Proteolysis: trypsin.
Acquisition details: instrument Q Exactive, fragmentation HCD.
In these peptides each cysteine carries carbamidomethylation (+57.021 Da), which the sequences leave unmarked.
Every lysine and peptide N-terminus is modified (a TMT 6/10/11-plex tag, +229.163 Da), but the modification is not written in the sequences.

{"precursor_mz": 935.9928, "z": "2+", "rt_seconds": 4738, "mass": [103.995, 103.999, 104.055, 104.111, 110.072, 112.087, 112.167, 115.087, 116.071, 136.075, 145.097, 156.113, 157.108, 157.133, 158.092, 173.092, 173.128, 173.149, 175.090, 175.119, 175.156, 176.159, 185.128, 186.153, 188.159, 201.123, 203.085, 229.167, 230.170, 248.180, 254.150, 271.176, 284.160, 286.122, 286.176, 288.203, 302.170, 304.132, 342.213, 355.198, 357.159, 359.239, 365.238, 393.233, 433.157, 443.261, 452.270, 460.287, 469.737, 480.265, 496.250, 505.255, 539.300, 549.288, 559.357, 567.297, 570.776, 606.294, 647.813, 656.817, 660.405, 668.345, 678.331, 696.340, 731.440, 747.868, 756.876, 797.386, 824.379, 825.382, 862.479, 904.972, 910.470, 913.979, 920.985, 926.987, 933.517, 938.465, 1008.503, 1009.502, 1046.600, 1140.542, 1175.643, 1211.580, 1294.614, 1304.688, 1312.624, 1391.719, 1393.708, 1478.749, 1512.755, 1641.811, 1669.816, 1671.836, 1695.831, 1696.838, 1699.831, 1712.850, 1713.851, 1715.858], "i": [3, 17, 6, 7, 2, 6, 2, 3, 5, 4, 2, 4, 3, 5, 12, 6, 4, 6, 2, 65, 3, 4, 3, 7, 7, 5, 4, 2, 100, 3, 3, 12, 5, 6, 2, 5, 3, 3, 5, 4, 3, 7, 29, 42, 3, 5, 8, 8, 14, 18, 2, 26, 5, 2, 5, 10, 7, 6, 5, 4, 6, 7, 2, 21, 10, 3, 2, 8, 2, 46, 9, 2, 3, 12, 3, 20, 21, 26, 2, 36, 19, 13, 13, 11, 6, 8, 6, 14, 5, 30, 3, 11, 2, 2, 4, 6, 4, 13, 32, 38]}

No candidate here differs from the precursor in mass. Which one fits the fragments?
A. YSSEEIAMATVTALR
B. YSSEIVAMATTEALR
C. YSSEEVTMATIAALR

Option A: YSSEEIAMATVTALR. Count the b and y ions that match: 25 for A, 13 for B and 15 for C.

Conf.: firm
Fragment annotation: 104.06 imm M, 112.09 imm R-NH3, 136.08 imm Y, 145.10 int AT-CO, 157.11 y1-H2O, 157.13 int IA-CO, 158.09 y1-NH3, 173.09 int AT, 173.13 int TV-CO, 175.09 int AM-CO, 175.12 y1, 185.13 int IA, 201.12 int TV, 203.09 int AM, 230.17 cleaved tag, 271.18 y2-NH3, 284.16 int TVT-H2O, 286.12 int MAT-H2O, 286.18 int TAL, 288.20 y2, 302.17 int TVT, 304.13 int MAT, 342.21 y3-NH3, 359.24 y3, 365.24 a1, 393.23 b1, 433.16 int SSEE, 443.26 y4-NH3, 452.27 a2, 460.29 y4, 480.27 b2, 539.30 a3, 549.29 b3-H2O, 559.36 y5, 567.30 b3, 660.41 y6, 668.35 a4, 678.33 b4-H2O, 696.34 b4, 731.44 y7, 797.39 a5, 825.38 b5, 862.48 y8, 910.47 a6, 926.99 prec-H2O^2+, 933.52 y9, 938.47 b6, 1009.50 b7, 1046.60 y10, 1140.54 b8, 1175.64 y11, 1211.58 b9, 1294.61 b10-H2O, 1304.69 y12, 1312.62 b10, 1391.72 y13, 1478.75 y14, 1512.76 b12